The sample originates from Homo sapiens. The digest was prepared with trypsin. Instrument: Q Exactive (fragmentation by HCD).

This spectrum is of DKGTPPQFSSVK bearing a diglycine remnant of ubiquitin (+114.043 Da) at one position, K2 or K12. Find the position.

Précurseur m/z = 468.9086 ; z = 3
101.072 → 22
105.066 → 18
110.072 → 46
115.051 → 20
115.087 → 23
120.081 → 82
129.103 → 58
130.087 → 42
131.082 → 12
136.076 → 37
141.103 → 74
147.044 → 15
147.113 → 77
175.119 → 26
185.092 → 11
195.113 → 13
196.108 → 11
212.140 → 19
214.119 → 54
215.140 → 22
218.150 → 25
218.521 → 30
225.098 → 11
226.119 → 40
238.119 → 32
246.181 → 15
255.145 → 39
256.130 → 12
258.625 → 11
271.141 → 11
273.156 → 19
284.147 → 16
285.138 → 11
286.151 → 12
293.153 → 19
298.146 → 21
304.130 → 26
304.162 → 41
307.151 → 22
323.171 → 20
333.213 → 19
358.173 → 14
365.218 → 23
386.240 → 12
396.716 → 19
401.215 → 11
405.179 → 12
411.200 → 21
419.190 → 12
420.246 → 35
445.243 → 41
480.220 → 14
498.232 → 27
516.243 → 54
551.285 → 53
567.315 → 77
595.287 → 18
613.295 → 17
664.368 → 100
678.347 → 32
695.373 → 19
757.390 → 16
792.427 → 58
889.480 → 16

The modification must be on K2, not on K12, to fit y1 at 147.113, y5 at 567.315 and y7 at 792.427. Localized to K2: DK(gg)GTPPQFSSVK.

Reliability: firm, 99%
Peaks accounted for:
  120.081 F immonium
  147.113 y1
  567.315 y5
  792.427 y7
  129.103 y1-H2O
  516.243 b4
  130.087 y1-NH3
  445.243 y8++
  226.119 internal PQ
  420.246 y4
  238.119 internal GTP-H2O
  678.347 y6-NH3
  498.232 b4-H2O
  101.072 Q immonium
  307.151 b5++
  298.146 b5-H2O++
  323.171 internal PPQ
  695.373 y6
  396.716 y7++
  333.213 y3
  595.287 b5-H2O
  613.295 b5
  889.480 y8
  246.181 y2
  358.173 b2
  195.113 internal PP
  256.130 internal GTP
  258.625 b4++
  401.215 internal K(gg)GT